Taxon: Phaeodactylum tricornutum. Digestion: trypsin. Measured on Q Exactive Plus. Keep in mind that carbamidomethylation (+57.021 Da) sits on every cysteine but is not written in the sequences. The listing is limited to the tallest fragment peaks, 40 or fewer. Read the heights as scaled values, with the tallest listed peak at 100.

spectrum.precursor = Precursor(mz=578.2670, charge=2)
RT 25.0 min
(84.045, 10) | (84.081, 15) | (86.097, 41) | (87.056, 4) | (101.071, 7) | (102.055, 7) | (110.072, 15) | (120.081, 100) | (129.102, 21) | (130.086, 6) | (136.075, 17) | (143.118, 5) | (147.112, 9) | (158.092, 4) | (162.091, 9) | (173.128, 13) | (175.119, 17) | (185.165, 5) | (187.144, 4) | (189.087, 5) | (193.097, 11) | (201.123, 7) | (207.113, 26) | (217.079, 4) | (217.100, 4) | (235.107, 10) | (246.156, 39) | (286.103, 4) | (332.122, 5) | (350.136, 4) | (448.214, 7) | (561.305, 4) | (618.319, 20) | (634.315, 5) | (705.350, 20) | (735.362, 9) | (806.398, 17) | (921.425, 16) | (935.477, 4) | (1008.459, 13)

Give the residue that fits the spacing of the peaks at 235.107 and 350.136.
The residue matching the gap of 115.029 is aspartate (D), residue mass 115.027.

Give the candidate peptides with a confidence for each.
FSDTSGLSDAR
Estimated confidence: almost certain
Other contenders: none in contention

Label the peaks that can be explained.
175.12 (y_1), 246.16 (y_2), 448.21 (y_4), 618.32 (y_6), 705.35 (y_7), 806.40 (y_8), 921.43 (y_9), 1008.46 (y_10), 235.11 (b_2), 350.14 (b_3), 158.09 (y_1-NH3), 217.10 (b_2-H2O), 332.12 (b_3-H2O), 207.11 (a_2), 173.13 (internal LS-CO), 189.09 (internal TS), 201.12 (internal LS), 86.10 (imm L/I), 120.08 (imm F)

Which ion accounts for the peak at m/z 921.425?
The ion at m/z 921.425 is y_9, corresponding to the last 9 residues (DTSGLSDAR), charge 1+.